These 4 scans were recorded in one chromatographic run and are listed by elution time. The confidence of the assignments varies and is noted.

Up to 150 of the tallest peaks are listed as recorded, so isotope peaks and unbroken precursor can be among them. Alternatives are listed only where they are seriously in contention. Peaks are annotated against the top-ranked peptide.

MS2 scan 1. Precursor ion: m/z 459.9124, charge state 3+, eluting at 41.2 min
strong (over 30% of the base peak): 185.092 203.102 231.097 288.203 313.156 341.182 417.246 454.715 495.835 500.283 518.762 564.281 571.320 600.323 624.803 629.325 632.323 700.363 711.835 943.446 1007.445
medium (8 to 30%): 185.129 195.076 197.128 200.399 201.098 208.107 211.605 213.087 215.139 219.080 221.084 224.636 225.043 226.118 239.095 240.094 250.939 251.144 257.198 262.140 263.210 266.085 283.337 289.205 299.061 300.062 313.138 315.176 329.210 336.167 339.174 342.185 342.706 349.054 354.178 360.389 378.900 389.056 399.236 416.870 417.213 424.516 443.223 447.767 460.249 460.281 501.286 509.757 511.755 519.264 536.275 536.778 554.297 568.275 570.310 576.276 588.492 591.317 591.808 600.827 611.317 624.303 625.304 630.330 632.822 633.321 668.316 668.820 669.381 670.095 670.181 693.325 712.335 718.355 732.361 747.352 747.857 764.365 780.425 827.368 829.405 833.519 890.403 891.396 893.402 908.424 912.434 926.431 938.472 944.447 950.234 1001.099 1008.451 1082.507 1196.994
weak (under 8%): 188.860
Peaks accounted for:
* 288.203 = y2
* 289.205 = y2 M+1
* 342.706 = b6^2
* 399.236 = y3-H2O
* 417.246 = y3
* 500.283 = y4-CH4SO
* 501.286 = y4-CH4SO M+1
* 536.275 = y9-CH4SO^2
* 536.778 = y9-CH4SO^2 M+1
* 564.281 = y4
* 568.275 = y9^2
* 600.323 = y10-CH4SO^2
* 600.827 = y10-CH4SO^2 M+1
* 629.325 = y5-CH4SO
* 630.330 = y5-CH4SO M+1
* 632.323 = y10^2
* 632.822 = y10^2 M+1
* 633.321 = y10^2 M+2
* 693.325 = y5
* 700.363 = y6-CH4SO
* 764.365 = y6
* 829.405 = y7-CH4SO
* 893.402 = y7
* 943.446 = y8-CH4SO
* 944.447 = y8-CH4SO M+1
* 1007.445 = y8
* 1008.451 = y8 M+1
Best hit: IKKNEAEM(ox)EIR picked at isotope +1 - 0.99
Taxon: Chlorobaculum tepidum
Measured neutral mass: 1376.715 Da (M+1 peak)

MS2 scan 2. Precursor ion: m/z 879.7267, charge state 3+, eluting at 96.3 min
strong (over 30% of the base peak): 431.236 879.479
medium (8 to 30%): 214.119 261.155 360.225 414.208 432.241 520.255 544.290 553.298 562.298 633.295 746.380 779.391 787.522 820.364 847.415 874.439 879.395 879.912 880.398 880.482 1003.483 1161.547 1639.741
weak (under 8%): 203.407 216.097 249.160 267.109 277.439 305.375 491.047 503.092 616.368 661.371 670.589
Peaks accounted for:
* 414.208 = y4-NH3
* 431.236 = y4
* 432.241 = y4 M+1
* 633.295 = y6
* 746.380 = y7
* 874.439 = y8
* 879.395 = precursor^3
* 1003.483 = y9
* 1161.547 = y11
* 1639.741 = y15-CH4SO
Best hit: IKDWNEFHEEM(ox)SAEQLSDQGAR picked at isotope +1 - 0.75; IKDW(ox)NEFHEEMSAEQLSDQGAR picked at isotope +1 - 0.10
Taxon: Chlorobaculum tepidum
Measured neutral mass: 2636.158 Da (M+1 peak)

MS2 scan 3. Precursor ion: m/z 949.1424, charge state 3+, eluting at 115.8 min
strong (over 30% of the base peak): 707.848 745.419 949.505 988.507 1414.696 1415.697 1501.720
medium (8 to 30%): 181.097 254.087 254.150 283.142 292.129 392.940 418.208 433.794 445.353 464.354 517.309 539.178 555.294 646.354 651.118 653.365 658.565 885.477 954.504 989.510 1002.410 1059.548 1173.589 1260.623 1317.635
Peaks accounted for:
* 254.150 = PGV internal
* 292.129 = YQ internal
* 517.309 = y4
* 555.294 = PGVVMA internal
* 646.354 = y5
* 653.365 = b7
* 707.848 = y13^2
* 745.419 = y6
* 954.504 = b10
* 988.507 = y8
* 989.510 = y8 M+1
* 1059.548 = y9
* 1173.589 = y10
* 1260.623 = y11
* 1317.635 = y12
* 1414.696 = y13
* 1415.697 = y13 M+1
* 1501.720 = y14
Best hit: VN(deam)GKPGVVMAVYQSPGSNANEVETQLR - 0.90
Taxon: Chlorobaculum tepidum
Measured neutral mass: 2844.405 Da

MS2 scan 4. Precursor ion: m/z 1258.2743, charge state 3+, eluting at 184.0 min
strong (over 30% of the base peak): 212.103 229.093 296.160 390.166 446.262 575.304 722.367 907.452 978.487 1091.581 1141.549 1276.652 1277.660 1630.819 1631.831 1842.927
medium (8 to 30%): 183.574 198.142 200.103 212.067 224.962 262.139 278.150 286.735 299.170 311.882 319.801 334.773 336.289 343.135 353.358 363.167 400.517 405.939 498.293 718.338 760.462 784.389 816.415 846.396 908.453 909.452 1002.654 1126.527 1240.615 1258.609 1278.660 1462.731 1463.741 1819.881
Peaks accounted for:
* 200.103 = AQ internal
* 212.067 = b2-NH3
* 212.103 = NP internal
* 229.093 = b2
* 262.139 = y2
* 278.150 = PPT-H2O internal
* 296.160 = PPT internal
* 299.170 = AQV internal
* 343.135 = b3
* 390.166 = PEY internal
* 446.262 = y4
* 575.304 = y5
* 722.367 = y6
* 907.452 = y8
* 908.453 = y8 M+1
* 978.487 = y9
* 1091.581 = y10
* 1276.652 = y12
* 1277.660 = y12 M+1
* 1278.660 = y12 M+2
* 1462.731 = y13
* 1463.741 = y13 M+1
* 1630.819 = y15
* 1631.831 = y15 M+1
Best hit: NNNPPTPEYVSAAQVFSNPNPAWGQLANAFEALDK picked at isotope +1 - 0.85
Taxon: Chlorobaculum tepidum
Measured neutral mass: 3771.801 Da (M+1 peak)

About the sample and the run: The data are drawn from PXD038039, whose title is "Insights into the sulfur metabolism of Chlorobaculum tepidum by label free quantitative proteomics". Sampled organism(s): Chlorobaculum tepidum TLS. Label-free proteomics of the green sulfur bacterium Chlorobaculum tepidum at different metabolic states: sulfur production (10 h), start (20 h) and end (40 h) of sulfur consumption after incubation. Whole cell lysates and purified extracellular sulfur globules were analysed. Conditions of this sample: material: whole cell lysate; time: 20 hours post incubation. Proteolysis: trypsin. The peptide ions were fragmented by HCD.